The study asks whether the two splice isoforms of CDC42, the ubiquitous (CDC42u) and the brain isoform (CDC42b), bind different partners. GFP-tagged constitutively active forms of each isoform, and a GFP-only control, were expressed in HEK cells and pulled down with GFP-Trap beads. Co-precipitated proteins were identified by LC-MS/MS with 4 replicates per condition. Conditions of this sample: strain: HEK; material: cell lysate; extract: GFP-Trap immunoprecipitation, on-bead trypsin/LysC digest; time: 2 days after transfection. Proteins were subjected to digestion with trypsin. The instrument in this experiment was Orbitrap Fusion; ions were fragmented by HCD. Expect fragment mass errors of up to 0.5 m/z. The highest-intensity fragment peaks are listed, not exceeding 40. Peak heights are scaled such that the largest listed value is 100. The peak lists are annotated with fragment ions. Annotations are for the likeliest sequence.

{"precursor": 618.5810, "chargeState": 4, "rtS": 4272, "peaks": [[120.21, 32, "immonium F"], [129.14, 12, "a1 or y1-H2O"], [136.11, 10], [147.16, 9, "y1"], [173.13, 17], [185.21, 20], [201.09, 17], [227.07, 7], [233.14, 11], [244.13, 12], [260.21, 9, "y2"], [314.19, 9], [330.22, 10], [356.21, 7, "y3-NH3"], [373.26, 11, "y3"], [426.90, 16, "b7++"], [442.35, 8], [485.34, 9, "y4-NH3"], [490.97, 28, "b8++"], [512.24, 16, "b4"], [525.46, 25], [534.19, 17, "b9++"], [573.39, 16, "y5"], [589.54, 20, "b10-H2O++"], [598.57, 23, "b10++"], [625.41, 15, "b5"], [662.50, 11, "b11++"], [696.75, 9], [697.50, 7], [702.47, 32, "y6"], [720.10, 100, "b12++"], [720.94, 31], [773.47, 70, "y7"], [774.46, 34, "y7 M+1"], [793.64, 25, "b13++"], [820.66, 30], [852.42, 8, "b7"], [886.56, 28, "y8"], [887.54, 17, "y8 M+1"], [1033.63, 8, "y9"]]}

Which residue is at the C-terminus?
Lysine, K.

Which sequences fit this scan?
RFAHLLNQSQQDFLAEAELLK
How sure: 99%

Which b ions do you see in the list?
b4, b5, b7, b8, b9, b10, b11, b12 and b13.

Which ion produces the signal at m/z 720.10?
m/z 720.10 represents b12++, namely the first 12 residues (RFAHLLNQSQQD), charge 2+.

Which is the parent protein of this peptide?
Ras GTPase-activating-like protein IQGAP3 (IQGAP3, Q86VI3), residues 856 to 876.